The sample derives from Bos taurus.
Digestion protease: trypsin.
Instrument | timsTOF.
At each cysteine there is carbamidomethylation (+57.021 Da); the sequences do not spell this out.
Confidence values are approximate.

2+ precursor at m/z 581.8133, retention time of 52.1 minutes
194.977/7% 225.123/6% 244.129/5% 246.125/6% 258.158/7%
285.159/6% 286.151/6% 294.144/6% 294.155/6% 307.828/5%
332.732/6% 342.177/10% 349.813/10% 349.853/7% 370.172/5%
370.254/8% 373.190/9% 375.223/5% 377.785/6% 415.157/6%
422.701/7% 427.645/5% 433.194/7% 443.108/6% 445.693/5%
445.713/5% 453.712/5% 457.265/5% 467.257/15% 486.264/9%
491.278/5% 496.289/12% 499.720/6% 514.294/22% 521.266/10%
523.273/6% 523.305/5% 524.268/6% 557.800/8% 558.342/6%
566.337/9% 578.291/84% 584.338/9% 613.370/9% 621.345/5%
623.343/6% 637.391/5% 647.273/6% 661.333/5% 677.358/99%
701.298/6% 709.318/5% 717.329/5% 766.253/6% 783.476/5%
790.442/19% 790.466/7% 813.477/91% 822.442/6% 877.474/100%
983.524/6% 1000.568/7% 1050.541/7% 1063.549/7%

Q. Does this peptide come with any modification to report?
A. Yes, the peptide bears oxidation on M9.

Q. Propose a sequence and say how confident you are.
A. {"VWSLVGQVM(+15.99)K": "secure"}

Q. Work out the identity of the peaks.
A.
258.158: a2
286.151: b2
294.144: y2
486.264: b4
514.294: y5-CH4SO
521.266: y4
523.273: y9-H2O²⁺
578.291: y5
677.358: y6
790.442: y7
813.477: y8-CH4SO
877.474: y8
1063.549: y9

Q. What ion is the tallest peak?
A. mz=877.474; ion=y8; description=the last 8 residues (SLVGQVMK), charge 1+

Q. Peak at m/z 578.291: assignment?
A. Ion: y5. m/z: 578.291. Corresponds to the last 5 residues (GQVMK), charge 1+.

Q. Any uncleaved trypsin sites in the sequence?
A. Missed cleavages: none.